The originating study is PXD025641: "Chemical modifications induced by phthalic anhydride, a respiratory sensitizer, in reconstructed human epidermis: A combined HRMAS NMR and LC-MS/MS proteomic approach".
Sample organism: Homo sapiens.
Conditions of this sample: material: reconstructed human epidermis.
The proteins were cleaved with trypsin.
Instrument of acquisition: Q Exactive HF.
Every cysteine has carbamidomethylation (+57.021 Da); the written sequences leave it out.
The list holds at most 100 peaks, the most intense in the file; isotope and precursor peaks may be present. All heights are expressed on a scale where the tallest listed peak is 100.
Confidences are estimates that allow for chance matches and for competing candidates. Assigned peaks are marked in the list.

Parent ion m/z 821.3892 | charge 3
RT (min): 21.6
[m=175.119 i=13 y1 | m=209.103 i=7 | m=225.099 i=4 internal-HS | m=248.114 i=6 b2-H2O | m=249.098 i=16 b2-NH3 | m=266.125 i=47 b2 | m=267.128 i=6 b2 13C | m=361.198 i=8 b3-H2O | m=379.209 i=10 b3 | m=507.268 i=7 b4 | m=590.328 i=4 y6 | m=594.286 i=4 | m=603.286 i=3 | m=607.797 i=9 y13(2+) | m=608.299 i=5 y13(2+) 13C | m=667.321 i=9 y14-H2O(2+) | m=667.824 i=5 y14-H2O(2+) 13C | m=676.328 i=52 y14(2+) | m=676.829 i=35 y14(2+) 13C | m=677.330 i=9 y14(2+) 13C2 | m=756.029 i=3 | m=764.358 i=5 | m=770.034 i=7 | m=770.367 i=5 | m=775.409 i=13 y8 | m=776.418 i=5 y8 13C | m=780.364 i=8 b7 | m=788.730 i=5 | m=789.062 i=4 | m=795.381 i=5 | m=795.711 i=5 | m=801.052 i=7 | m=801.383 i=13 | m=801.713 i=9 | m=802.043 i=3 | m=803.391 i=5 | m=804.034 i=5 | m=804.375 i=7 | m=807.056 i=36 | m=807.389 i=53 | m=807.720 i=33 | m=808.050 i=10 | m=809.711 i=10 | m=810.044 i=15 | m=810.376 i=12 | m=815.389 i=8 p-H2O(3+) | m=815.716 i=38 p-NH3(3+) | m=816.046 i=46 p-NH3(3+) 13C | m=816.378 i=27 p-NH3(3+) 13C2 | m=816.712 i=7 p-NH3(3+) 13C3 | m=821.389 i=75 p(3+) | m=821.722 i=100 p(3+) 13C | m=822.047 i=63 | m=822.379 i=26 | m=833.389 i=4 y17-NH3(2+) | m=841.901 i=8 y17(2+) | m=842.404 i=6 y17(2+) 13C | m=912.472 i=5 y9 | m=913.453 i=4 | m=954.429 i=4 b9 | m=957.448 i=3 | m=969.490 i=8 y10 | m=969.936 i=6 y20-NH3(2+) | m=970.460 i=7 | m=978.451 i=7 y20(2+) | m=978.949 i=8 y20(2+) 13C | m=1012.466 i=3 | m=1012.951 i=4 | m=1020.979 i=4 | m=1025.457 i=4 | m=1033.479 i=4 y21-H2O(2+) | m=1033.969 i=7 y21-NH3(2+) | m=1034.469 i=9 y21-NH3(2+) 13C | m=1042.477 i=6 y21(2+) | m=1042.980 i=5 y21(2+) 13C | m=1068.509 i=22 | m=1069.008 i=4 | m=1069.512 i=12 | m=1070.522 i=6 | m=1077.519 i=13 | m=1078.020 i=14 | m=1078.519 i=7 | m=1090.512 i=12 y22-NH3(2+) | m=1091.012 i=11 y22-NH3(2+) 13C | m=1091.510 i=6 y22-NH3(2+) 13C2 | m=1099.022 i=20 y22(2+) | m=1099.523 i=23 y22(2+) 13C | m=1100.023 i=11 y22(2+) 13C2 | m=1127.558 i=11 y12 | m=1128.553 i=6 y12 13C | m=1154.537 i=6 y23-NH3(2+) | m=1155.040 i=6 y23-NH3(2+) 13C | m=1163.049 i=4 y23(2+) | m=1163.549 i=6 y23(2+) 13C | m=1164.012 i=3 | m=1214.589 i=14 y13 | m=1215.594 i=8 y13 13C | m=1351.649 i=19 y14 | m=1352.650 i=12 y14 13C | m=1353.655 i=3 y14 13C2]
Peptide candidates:
- HQLQSADSSR[+0.9840]HSGTGHGQASSAVR - high
Precursor mass error: +0.6 ppm
Share of listed intensity explained: 64%
Backbone bonds with an ion: 14 of 23
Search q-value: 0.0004
Source protein: Filaggrin (FLG, P20930)
Location: 712-735
Protein's organism: Homo sapiens
Order not fixed by the main ion series: S5-D7, G13-T14, G17-Q18, A19-V23